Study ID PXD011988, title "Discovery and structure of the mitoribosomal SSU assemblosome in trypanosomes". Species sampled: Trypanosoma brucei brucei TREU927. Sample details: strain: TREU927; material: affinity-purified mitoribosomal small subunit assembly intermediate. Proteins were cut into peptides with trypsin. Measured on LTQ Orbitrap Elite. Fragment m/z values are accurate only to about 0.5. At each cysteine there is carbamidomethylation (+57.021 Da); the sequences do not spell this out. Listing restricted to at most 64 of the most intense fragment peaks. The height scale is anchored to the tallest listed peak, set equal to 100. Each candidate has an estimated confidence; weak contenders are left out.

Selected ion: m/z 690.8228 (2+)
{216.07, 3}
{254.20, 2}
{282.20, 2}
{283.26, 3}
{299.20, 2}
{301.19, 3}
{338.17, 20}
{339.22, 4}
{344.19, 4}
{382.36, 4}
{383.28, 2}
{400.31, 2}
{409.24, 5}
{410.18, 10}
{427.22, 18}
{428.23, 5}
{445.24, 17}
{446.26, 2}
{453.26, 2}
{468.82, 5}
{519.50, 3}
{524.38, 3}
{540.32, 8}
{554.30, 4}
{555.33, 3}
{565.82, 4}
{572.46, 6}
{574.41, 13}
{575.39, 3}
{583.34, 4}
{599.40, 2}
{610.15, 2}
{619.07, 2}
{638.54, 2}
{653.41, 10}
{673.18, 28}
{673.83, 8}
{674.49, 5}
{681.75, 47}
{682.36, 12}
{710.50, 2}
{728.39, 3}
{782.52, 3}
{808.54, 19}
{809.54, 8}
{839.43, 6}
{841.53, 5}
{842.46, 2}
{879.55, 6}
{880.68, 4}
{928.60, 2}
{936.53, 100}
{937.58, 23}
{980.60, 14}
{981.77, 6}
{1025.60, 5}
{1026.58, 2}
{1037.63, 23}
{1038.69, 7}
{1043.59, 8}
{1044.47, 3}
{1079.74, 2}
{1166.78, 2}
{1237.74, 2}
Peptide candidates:
#1 SGAQTPGELSDYR | 0.99
PTMs: none | Molecular formula: C57H89N17O23 | Theoretical neutral mass: 1379.6317 Da | Matched intensity: 66% | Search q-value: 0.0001 | Taxon: Trypanosoma brucei | Precursor neutral mass: 1379.631 Da | Order taken from the database: S1-G2, Y12-R13
Annotation: b3+ = 216.07; y2+ = 338.17; b4+ = 344.19; b5-H2O+ = 427.22; b5+ = 445.24; b5+ M+1 = 446.26; y3+ = 453.26; y8++ = 468.82; y9++ = 519.50; b6-H2O+ = 524.38; y4+ = 540.32; y10-H2O++ = 574.41; y10++ = 583.34; b7+ = 599.40; y11++ = 619.07; y5+ = 653.41; parent-H2O++ = 681.75; b8-H2O+ = 710.50; b8+ = 728.39; y6+ = 782.52; y7+ = 839.43; b9+ = 841.53; b9+ M+1 = 842.46; b10+ = 928.60; y8+ = 936.53; y8+ M+1 = 937.58; b11-H2O+ = 1025.60; y9+ = 1037.63; y9+ M+1 = 1038.69; b11+ = 1043.59; b11+ M+1 = 1044.47